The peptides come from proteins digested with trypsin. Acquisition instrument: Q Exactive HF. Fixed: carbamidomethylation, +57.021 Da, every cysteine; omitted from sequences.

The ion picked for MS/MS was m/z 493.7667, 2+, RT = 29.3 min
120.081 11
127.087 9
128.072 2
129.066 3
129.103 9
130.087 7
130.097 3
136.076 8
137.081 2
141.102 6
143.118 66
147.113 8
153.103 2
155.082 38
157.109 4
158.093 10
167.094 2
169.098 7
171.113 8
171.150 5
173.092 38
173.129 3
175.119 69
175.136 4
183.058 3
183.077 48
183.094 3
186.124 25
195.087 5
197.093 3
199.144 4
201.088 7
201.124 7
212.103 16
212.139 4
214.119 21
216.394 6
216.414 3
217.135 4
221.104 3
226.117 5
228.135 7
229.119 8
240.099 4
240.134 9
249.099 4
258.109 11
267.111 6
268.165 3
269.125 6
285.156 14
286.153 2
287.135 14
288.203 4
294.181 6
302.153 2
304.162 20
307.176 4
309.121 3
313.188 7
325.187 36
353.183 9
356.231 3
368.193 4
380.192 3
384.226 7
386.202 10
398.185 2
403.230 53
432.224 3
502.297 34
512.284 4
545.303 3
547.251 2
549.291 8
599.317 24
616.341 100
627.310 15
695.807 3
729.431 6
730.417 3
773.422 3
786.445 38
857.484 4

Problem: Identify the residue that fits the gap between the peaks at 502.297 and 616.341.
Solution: They sit 114.044 apart, and that matches asparagine (N) (residue mass 114.043).

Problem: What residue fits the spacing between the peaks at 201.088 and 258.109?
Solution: The gap comes to 57.021. The residue that fits is glycine (G), residue mass 57.021.

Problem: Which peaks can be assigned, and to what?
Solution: 616.341 is y5, 175.119 is y1, 143.118 is internal GI-CO, 403.230 is y3, 183.077 is b2-H2O, 173.092 is a2, 786.445 is y7, 502.297 is y4, 186.124 is internal NV-CO, 599.317 is y5-NH3, 214.119 is internal NV, 304.162 is y2, 285.156 is internal GIN, 287.135 is y2-NH3, 258.109 is b3, 386.202 is y3-NH3, 158.093 is y1-NH3, 353.183 is b4-H2O, 229.119 is internal VE, 171.113 is internal GI, 201.088 is b2, 313.188 is internal NVV, 201.124 is internal VE-CO, 384.226 is internal GINV, 228.135 is internal IN, 729.431 is y6, 171.150 is internal VV-CO, 157.109 is y1-H2O, 240.099 is b3-H2O, 199.144 is internal VV, 857.484 is y8, 129.066 is internal AG, 286.153 is y2-H2O

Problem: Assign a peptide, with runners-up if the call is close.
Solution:
- EAGINVVER (99%)

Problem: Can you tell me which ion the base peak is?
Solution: m/z 616.341 is y5: the last 5 residues (NVVER), charge 1+.

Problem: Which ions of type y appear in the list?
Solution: y1, y2, y3, y4, y5, y6, y7 and y8.